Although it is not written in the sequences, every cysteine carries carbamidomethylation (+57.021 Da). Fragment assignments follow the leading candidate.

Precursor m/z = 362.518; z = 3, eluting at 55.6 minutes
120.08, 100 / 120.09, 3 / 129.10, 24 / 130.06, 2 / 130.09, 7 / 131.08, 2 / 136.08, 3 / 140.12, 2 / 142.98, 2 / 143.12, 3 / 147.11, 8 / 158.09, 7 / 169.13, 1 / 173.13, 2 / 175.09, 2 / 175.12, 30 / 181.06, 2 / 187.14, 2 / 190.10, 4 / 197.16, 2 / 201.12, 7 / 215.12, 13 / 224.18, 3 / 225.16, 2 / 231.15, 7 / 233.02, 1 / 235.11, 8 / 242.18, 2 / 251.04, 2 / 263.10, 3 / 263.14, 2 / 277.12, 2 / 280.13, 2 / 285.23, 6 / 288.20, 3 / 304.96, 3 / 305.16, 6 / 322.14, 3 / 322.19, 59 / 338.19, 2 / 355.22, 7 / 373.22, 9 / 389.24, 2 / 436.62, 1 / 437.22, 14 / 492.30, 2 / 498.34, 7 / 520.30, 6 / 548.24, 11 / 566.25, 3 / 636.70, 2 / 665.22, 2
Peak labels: imm F (120.08), y1-NH3 (158.09), y1 (175.12), b2-H2O (224.18), b2-NH3 (225.16), internal DF-CO (235.11), b2 (242.18), internal DF (263.10), internal FE (277.12), y2-NH3 (305.16), y2 (322.19), b3-H2O (355.22), b3 (373.22), y3 (437.22), a4 (492.30), b4 (520.30), y4-H2O (548.24), y4 (566.25)
Best match: KLMFEDFR
Confidence: very high
Competing matches: none close
Elemental formula: C50H76N12O13S
Theoretical neutral mass: 1084.5376 Da
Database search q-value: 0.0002
Protein match: Prolyl 3-hydroxylase OGFOD1 (Ogfod1, Q3U0K8)
Residues: 117-124
Order not fixed by the main ion series: K1-L2

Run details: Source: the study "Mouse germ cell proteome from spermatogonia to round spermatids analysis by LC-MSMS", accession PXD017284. The specimen is from Mus musculus. Enzyme: trypsin. Instrument: Q Exactive HF (fragmentation by HCD).